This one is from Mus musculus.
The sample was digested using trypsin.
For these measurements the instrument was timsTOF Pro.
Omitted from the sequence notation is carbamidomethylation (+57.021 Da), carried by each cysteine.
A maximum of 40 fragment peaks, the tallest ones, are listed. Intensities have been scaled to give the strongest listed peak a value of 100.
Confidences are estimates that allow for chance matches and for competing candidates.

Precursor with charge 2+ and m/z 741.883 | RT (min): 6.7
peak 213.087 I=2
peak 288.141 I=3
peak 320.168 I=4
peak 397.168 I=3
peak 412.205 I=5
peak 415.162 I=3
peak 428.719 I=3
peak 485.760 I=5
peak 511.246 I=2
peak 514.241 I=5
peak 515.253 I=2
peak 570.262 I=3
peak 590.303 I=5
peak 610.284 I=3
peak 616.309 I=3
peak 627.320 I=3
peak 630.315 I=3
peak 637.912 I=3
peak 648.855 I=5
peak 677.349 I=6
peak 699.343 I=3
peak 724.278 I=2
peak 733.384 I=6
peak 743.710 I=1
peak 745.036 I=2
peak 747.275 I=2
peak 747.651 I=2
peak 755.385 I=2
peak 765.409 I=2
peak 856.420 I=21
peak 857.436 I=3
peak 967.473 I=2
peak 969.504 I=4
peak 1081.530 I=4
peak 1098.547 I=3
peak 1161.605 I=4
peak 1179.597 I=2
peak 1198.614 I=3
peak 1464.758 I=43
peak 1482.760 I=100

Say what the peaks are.
  570.262 y4
  755.385 y6
  856.420 y7
  428.719 y7^2
  969.504 y8
  1098.547 y9
  648.855 y11^2
  677.349 y12^2
  514.241 b5
  1179.597 b11
  590.303 b11^2
  1081.530 y9-NH3
  1161.605 b11-H2O
  1482.760 prec

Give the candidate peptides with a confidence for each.
EGVVEITGKHEER, 0.99

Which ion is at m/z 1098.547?
m/z 1098.547: y9, the last 9 residues (EITGKHEER), charge 1+.

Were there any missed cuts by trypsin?
The sequence shows 1: after K9.